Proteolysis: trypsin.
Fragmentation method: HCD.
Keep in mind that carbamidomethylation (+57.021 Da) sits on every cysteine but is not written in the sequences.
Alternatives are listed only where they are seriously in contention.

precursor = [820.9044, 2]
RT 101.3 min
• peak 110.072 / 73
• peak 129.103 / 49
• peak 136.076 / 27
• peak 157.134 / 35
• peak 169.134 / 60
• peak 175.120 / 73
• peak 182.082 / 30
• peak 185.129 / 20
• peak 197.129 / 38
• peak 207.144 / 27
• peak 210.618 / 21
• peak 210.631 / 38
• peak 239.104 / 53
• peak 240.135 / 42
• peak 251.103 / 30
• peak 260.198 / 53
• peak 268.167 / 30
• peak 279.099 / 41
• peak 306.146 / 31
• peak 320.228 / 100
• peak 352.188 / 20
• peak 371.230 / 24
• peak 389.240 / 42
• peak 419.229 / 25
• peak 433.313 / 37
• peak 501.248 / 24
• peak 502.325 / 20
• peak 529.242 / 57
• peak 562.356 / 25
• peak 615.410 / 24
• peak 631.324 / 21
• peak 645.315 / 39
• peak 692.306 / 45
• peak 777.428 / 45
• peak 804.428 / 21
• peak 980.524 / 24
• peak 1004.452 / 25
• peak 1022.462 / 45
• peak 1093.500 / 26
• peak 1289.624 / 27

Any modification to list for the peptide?
No modification to report.

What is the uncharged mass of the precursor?
Neutral mass = 2 × (m/z − 1.00728) = 1639.794 Da.

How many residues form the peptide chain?
14 residues.

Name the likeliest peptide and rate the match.
- DYLHYSKDPVAIGY (confidence 99%)

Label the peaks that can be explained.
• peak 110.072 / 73 H immonium
• peak 129.103 / 49 ?
• peak 136.076 / 27 Y immonium
• peak 157.134 / 35 ?
• peak 169.134 / 60 ?
• peak 175.120 / 73 ?
• peak 182.082 / 30 y1
• peak 185.129 / 20 ?
• peak 197.129 / 38 ?
• peak 207.144 / 27 ?
• peak 210.618 / 21 ?
• peak 210.631 / 38 ?
• peak 239.104 / 53 y2
• peak 240.135 / 42 ?
• peak 251.103 / 30 a2
• peak 260.198 / 53 ?
• peak 268.167 / 30 internal-PVA
• peak 279.099 / 41 b2
• peak 306.146 / 31 ?
• peak 320.228 / 100 ?
• peak 352.188 / 20 y3
• peak 371.230 / 24 ?
• peak 389.240 / 42 ?
• peak 419.229 / 25 ?
• peak 433.313 / 37 ?
• peak 501.248 / 24 a4
• peak 502.325 / 20 ?
• peak 529.242 / 57 b4
• peak 562.356 / 25 ?
• peak 615.410 / 24 ?
• peak 631.324 / 21 ?
• peak 645.315 / 39 b11^2
• peak 692.306 / 45 b5
• peak 777.428 / 45 ?
• peak 804.428 / 21 ?
• peak 980.524 / 24 ?
• peak 1004.452 / 25 b8-H2O
• peak 1022.462 / 45 b8
• peak 1093.500 / 26 ?
• peak 1289.624 / 27 b11

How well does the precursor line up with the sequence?
Taking 820.9014 as the calculated m/z, the error equals +3.7 ppm.

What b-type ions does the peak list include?
b2, b4, b5, b8 and b11.

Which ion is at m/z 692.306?
m/z 692.306 is assigned as b5, that is, the first 5 residues (DYLHY), charge 1+.